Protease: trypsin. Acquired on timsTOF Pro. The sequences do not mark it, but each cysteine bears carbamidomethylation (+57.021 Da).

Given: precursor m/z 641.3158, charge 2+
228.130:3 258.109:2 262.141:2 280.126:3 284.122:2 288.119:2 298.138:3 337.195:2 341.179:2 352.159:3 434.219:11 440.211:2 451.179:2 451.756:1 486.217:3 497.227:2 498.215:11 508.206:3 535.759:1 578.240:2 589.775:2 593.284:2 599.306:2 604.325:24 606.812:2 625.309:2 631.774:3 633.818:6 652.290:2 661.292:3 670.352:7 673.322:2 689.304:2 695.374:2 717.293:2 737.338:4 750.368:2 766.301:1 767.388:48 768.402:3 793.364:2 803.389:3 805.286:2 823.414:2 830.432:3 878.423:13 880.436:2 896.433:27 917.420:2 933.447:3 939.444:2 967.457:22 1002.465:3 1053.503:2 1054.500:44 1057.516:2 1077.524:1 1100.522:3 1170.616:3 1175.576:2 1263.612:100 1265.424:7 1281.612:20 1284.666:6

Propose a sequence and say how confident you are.
QVSAEYGLTADK
Confidence: near certain
Other contenders: none in contention

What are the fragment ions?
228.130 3 b(2)
258.109 2 unassigned
262.141 2 y(2)
280.126 3 unassigned
284.122 2 unassigned
288.119 2 internal-SAE
298.138 3 b(3)-17
337.195 2 unassigned
341.179 2 unassigned
352.159 3 unassigned
434.219 11 y(4)
440.211 2 y(8)-17(2+)
451.179 2 internal-SAEY
451.756 1 unassigned
486.217 3 unassigned
497.227 2 b(5)-18
498.215 11 b(5)-17
508.206 3 unassigned
535.759 1 unassigned
578.240 2 unassigned
589.775 2 unassigned
593.284 2 unassigned
599.306 2 unassigned
604.325 24 y(6)
606.812 2 unassigned
625.309 2 unassigned
631.774 3 unassigned
633.818 6 unassigned
652.290 2 unassigned
661.292 3 b(6)-17
670.352 7 unassigned
673.322 2 unassigned
689.304 2 unassigned
695.374 2 unassigned
717.293 2 unassigned
737.338 4 unassigned
750.368 2 y(7)-17
766.301 1 unassigned
767.388 48 y(7)
768.402 3 unassigned
793.364 2 unassigned
803.389 3 unassigned
805.286 2 unassigned
823.414 2 unassigned
830.432 3 unassigned
878.423 13 y(8)-18
880.436 2 unassigned
896.433 27 y(8)
917.420 2 unassigned
933.447 3 unassigned
939.444 2 unassigned
967.457 22 y(9)
1002.465 3 b(10)-18
1053.503 2 unassigned
1054.500 44 y(10)
1057.516 2 unassigned
1077.524 1 unassigned
1100.522 3 unassigned
1170.616 3 unassigned
1175.576 2 unassigned
1263.612 100 unassigned
1265.424 7 unassigned
1281.612 20 unassigned
1284.666 6 unassigned